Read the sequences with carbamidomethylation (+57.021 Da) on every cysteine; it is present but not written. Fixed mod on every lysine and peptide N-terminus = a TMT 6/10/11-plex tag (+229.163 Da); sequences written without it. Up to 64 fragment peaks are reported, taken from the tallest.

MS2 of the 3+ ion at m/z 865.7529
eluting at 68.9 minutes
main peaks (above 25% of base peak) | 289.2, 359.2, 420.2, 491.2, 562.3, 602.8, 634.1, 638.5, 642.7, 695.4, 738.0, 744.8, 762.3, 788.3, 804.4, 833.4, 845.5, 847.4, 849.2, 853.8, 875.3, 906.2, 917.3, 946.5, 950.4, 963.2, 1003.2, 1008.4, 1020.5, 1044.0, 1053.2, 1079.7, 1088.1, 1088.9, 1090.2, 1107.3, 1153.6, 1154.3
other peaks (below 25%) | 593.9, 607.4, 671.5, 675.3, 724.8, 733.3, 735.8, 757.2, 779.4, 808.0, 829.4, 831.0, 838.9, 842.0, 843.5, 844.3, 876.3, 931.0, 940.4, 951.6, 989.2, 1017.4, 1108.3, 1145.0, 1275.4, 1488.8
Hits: {"EPGGYAAAGSGGAGGVSGGGSSLAAMGGR": 0.99}
Mass error: +0.9 ppm
Matched intensity: 52%
Bond coverage: 15 of 28
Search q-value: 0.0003
Species: Homo sapiens
Observed mass: 2594.237 Da
Order taken from the database: P2-Y5, G9-G11, G12-G15, G20-S21, G27-R29
Assignments: b16++ = 744.8, b24++ = 1053.2, y12 = 1020.5, b26++ = 1154.3, b8 = 946.5, b25++ = 1088.9, y5 = 491.2, b17++ = 788.3, b15++ = 695.4, y6 = 562.3, y4 = 420.2, b6 = 804.4, y8 = 762.3, b19++ = 845.5, y3 = 289.2, b1 = 359.2, b25-H2O++ = 1079.7, b24-H2O++ = 1044.0, b21++ = 917.3, b16-H2O++ = 735.8, y7 = 675.3, b18-H2O++ = 808.0, b16 = 1488.8, b26-H2O++ = 1145.0, b23++ = 1017.4, b17-H2O++ = 779.4, b5 = 733.3, y18++ = 724.8

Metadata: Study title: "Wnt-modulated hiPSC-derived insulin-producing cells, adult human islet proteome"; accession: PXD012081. The sample under study is from Homo sapiens. Sample conditions: run type: fraction series; material: hiPSC-derived pancreatic endocrine cells and adult pancreatic islets (mixed in TMT pool); extract: basic pH reversed-phase peptide fraction. Digestion enzyme: trypsin. How were the spectra acquired? On Orbitrap Fusion, using CID. Fragment masses are of low resolution, good to about 0.5 m/z.